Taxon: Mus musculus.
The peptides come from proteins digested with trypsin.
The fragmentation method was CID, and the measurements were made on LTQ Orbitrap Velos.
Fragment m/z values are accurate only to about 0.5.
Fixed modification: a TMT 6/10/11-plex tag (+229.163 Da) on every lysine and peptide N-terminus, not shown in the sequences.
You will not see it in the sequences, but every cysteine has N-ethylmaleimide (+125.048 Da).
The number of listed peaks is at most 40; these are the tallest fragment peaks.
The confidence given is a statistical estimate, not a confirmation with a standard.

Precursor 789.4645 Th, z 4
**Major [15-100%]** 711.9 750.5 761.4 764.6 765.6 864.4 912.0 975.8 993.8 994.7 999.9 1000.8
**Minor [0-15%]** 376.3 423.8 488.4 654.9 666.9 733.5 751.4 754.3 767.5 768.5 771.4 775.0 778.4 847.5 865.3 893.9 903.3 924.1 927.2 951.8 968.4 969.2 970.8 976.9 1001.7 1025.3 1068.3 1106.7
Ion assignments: {"y1": 376.3, "y4²⁺": 488.4, "b8²⁺": 654.9, "y7²⁺": 666.9, "b9²⁺": 711.9, "y2": 733.5, "y14³⁺": 764.6, "b10²⁺": 768.5, "y9²⁺": 775.0, "b12²⁺": 847.5, "b6": 864.4, "b6 M+1": 865.3, "b13²⁺": 912.0, "y12²⁺": 924.1, "b14²⁺": 968.4, "y4": 975.8, "y4 M+1": 976.9, "b15²⁺": 1025.3, "y5": 1106.7}
Sequence: ATFAEDSKNIASEIIMEIKK (secure, 99%)
Mods: only the fixed ones | Molecular formula: C130[13C]16H244N28[15N]4O41S | Calculated monoisotopic mass: 3153.8131 Da | Explained intensity: 45% | Source protein: Endothelin-converting enzyme 1 (Ece1, Q4PZA2) | Protein positions: 453-472 | Taxon: Mus musculus | Observed mass: 3153.829 Da | Order not fixed by the main ion series: A1-D6, S7-K8, E17-I18